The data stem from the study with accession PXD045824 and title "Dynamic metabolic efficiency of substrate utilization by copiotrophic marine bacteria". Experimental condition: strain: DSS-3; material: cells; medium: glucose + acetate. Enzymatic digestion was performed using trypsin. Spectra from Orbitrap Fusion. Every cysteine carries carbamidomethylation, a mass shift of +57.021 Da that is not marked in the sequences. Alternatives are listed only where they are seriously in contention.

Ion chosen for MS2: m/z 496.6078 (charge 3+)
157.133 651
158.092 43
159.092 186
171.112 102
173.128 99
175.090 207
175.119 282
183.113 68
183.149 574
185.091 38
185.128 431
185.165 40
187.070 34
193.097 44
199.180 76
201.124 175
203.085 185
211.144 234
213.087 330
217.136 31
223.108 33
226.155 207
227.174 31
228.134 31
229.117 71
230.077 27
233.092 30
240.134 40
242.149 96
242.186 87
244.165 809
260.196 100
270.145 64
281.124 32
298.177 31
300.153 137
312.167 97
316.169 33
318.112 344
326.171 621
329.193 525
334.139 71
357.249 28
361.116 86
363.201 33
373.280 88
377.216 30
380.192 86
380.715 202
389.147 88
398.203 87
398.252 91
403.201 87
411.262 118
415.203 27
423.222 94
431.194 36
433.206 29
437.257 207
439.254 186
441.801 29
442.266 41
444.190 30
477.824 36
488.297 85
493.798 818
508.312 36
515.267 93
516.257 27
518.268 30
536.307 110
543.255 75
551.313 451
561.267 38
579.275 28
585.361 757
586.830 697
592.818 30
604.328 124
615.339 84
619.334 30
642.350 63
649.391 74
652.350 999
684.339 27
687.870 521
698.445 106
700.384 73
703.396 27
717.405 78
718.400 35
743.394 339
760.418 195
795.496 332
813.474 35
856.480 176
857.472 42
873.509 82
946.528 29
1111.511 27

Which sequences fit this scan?
  LAMADILGAFRPGR, 99%

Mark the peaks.
157.133 [a2] | 158.092 [y1-NH3] | 171.112 [int. LG] | 175.090 [int. AM-CO] | 175.119 [y1] | 185.128 [b2] | 187.070 [int. AD] | 199.180 [int. IL-CO] | 201.124 [int. DI-CO] | 203.085 [int. AM] | 227.174 [int. IL] | 229.117 [int. DI] | 242.149 [int. LGA] | 300.153 [int. ADI] | 312.167 [y3-NH3] | 316.169 [b3] | 318.112 [int. MAD] | 329.193 [y3] | 380.715 [y7++] | 389.147 [int. AMAD] | 431.194 [int. MADI] | 437.257 [y8++] | 493.798 [y9++] | 551.313 [y10++] | 586.830 [y11++] | 615.339 [y5-NH3] | 652.350 [y12++] | 687.870 [y13++] | 703.396 [y6] | 743.394 [y7-NH3] | 760.418 [y7] | 856.480 [y8-NH3] | 873.509 [y8]
Probably mixed in: YSTVAGIPLPDLIK (3+), giving 260.196 [y2] | 373.280 [y3] | 579.275 [b6] | 585.361 [y5] | 698.445 [y6] | 795.496 [y7]